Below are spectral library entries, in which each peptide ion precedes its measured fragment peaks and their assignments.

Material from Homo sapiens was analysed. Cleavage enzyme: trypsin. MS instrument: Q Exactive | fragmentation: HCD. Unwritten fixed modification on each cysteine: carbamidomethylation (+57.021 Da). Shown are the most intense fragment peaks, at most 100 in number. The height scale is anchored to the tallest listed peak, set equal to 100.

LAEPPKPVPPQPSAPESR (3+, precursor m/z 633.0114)
101.071 5 Q immonium
102.055 11 E immonium
110.072 16
112.087 2 R-NH3 immonium
115.087 5
120.081 6
126.055 2
128.107 7
129.102 37
130.086 9
136.076 9
147.113 19
155.117 2
157.097 2
157.133 16 a(2)
159.076 6
169.133 3
173.129 29
175.119 13 y(1)
183.113 3
185.092 2
185.128 26 b(2)
187.107 3
195.112 3
201.066 3
201.087 2
201.123 18
209.068 4
212.139 8
218.149 5
226.119 9
226.155 5
229.119 2
230.114 2
240.134 9
244.092 5
245.095 6
258.144 6
262.152 8 y(2)
303.214 2
303.885 2
304.161 5
314.171 8 b(3)
323.171 12 internal-PPQ
323.208 7 internal-PPK
345.140 7
365.733 2
372.187 13 y(7)++
407.754 2
416.215 2
421.249 10
441.178 2
442.183 4
444.208 8
453.194 2
465.275 5 b(9)++
478.266 17
488.246 9 y(4)
513.803 2 b(10)++
518.292 2
519.329 25 internal-PPKPV
533.268 21 y(10)++
559.283 6 y(5)
593.955 2
594.290 5
599.959 17
601.342 5
614.289 2
615.289 15
616.272 11
616.381 8 internal-PPKPVP
630.361 10
646.314 13 y(6)
658.353 10
722.352 37
725.357 5 y(7)-H2O
726.335 2 y(7)-NH3
743.366 100 y(7)
744.435 3
760.414 3
783.924 5 y(15)-NH3++
792.430 13 y(15)++
799.376 5
804.499 2 a(8)
808.537 5
813.495 2
821.419 7
832.491 25 b(8)
841.491 18
854.399 3 y(8)-NH3
871.422 2 y(8)
872.444 3
936.451 10
968.478 14 y(9)
1000.508 13
1064.508 16
1067.427 4
1154.655 5 b(11)
1165.553 2
1261.658 3 y(12)
Assignment confidence: 99%

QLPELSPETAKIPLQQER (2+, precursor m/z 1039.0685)
102.053 3
102.109 1
110.071 3
114.504 1
120.081 1
129.102 3
138.055 3
147.112 2
156.638 3
175.119 6 y(1)
196.144 4
197.128 5
199.108 3 internal-PE-CO
201.123 3 internal-LS
214.155 13 a(2)
216.098 2
224.140 5 b(2)-H2O
227.102 16 internal-PE
242.150 8 b(2)
272.171 3
285.118 1
307.143 5
312.191 3
322.175 4 b(3)-NH3
340.186 14 internal-LPE
356.155 3
374.166 3
399.187 3 internal-PETA
409.207 10
427.219 16 internal-PELS
432.219 3 y(3)
450.234 5 b(4)-H2O
451.217 7 b(4)-NH3
454.211 5
468.243 5 b(4)
469.240 4
487.250 6
527.280 6 internal-PETAK
553.332 3 a(5)
560.278 3 y(4)
563.318 2 b(5)-H2O
564.302 3 b(5)-NH3
581.326 4 b(5)
582.268 3
632.336 3
640.366 5 a(6)
650.348 4 b(6)-H2O
651.333 6 b(6)-NH3
653.308 7
668.359 6 b(6)
705.389 18 y(12)++
748.905 8 y(13)++
753.385 2 y(6)-NH3
766.389 2
770.414 70 y(6)
805.447 11 y(14)++
807.385 2
825.399 3
837.424 3
868.426 1
869.966 1 y(15)++
883.497 18 y(7)
900.485 3
909.486 6 y(16)-H2O++
918.495 100 y(16)++
919.102 2
938.474 5
953.486 4
975.041 4 y(17)++
1011.593 11 y(8)
1021.054 1
1021.558 6
1022.042 4
1030.063 29 p-H2O++
1030.556 67 p-NH3++
1048.557 2
1066.581 8
1075.531 4
1082.628 9 y(9)
1183.676 11 y(10)
1190.557 4
1277.594 10
1289.704 3 b(12)-H2O
1290.696 8 b(12)-NH3
1307.722 6 b(12)
1311.649 1
1312.716 4 y(11)
1390.677 3
1392.752 3 y(12)-NH3
1409.772 78 y(12)
1424.733 3
1477.705 16
1488.702 1
1496.804 36 y(13)
1590.801 7
1609.897 7 y(14)
1610.875 5
1661.833 4
1738.919 3 y(15)
1835.985 16 y(16)
Assignment confidence: 99%

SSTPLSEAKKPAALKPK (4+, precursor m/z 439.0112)
102.055 12 E immonium
110.071 14
115.087 4
116.071 6
120.081 88
125.071 3
129.066 8
129.102 100 y(1)-H2O
130.086 9 y(1)-NH3
136.076 10
143.081 3
143.118 3
147.076 10 a(2)
147.113 17 y(1)
153.102 3
155.081 4
171.113 5
175.071 8 b(2)
175.119 10
181.097 3
183.055 4
183.149 18
197.128 3
199.107 4
200.140 6
201.123 5
209.139 3
211.144 8
218.150 7
226.118 3
226.155 6 y(2)-H2O
228.171 5
229.118 3
233.165 63
240.134 3
244.165 17 y(2)
245.076 3
245.125 3
257.197 4
258.109 6 b(3)-H2O
261.160 17
262.151 11
275.208 9
341.218 6
342.189 3
344.145 4
353.219 5
353.734 3
358.160 3
362.739 14 y(7)++
366.217 5
370.233 5 y(14)++++
370.483 5 y(14)++++ iso1
372.260 4 y(3)
374.276 11
375.235 8
377.725 3
390.991 3
408.246 3
417.256 3 y(16)++++
426.787 3 y(8)++
432.256 19
457.227 3
460.957 3 y(13)+++
481.312 6
487.301 5
489.302 12
493.308 18 y(14)+++
505.229 4
520.987 3
526.352 3 y(10)++
526.990 3 y(15)+++
528.777 4
535.323 6
536.287 7
544.309 5
547.272 3
556.381 4 y(5)
584.813 5
586.321 4
590.872 3 y(11)++
600.335 15
604.305 6
609.406 3
617.877 3
618.345 84
627.416 4 y(6)
632.376 4
634.389 21 y(12)++
642.392 7
690.930 12 y(13)++
716.343 3
718.361 3
724.470 19 y(7)
731.429 37
739.457 5 y(14)++
754.445 3
786.406 3
896.518 3
1024.612 3
Assignment confidence: 99%